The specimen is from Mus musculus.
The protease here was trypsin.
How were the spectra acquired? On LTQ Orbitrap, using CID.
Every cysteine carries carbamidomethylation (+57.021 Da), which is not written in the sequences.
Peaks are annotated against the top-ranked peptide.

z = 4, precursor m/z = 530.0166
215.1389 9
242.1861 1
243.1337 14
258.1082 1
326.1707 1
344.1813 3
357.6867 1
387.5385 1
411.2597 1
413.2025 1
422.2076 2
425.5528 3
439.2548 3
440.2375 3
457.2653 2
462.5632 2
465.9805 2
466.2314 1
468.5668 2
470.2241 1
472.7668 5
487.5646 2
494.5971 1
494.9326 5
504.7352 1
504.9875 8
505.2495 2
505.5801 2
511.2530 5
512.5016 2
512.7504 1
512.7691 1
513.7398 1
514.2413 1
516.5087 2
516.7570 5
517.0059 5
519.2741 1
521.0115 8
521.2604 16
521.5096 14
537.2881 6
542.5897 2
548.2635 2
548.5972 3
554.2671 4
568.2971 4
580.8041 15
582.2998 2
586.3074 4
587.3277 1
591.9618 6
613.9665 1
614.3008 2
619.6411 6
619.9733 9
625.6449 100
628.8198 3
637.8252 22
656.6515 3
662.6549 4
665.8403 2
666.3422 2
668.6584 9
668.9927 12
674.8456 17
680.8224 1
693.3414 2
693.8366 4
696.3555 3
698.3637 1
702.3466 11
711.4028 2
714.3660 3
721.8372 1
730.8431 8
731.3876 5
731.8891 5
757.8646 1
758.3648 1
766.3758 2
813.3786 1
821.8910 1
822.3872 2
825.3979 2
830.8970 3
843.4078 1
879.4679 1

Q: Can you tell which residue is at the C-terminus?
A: Residue: lysine (K).

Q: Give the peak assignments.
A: 215.1389 [a2]; 243.1337 [b2]; 258.1082 [internal-EQ]; 326.1707 [b3-H2O]; 344.1813 [b3]; 387.5385 [y9^3]; 425.5528 [y10^3]; 439.2548 [b4-H2O]; 457.2653 [b4]; 468.5668 [y11^3]; 472.7668 [y7^2]; 511.2530 [y12^3]; 537.2881 [y8^2]; 554.2671 [y13^3]; 568.2971 [b5-H2O]; 580.8041 [y9^2]; 586.3074 [b5]; 591.9618 [y14^3]; 625.6449 [y15^3]; 628.8198 [y10-H2O^2]; 637.8252 [y10^2]; 668.6584 [y16^3]; 668.9927 [y16^3+i]; 693.3414 [y11-H2O^2]; 693.8366 [y11-NH3^2]; 696.3555 [b6-H2O]; 702.3466 [y11^2]; 714.3660 [b6]; 757.8646 [y12-NH3^2]; 758.3648 [y12-NH3^2+i]; 766.3758 [y12^2]; 821.8910 [y13-H2O^2]; 822.3872 [y13-NH3^2]; 825.3979 [b7-H2O]; 830.8970 [y13^2]; 843.4078 [b7]

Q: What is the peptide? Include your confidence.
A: LETLEQENSELERENRK, very strong, 99%

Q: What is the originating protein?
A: Girdin (Ccdc88a, Q5SNZ0), residues 658 to 674.

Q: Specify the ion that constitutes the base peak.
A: The signal at m/z 625.6449 is annotated y15^3: the last 15 residues (TLEQENSELERENRK), charge 3+.

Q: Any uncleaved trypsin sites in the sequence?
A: 2, located after R13 and R16.

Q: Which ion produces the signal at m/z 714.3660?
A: The m/z 714.3660 peak is b6, meaning the first 6 residues (LETLEQ), charge 1+.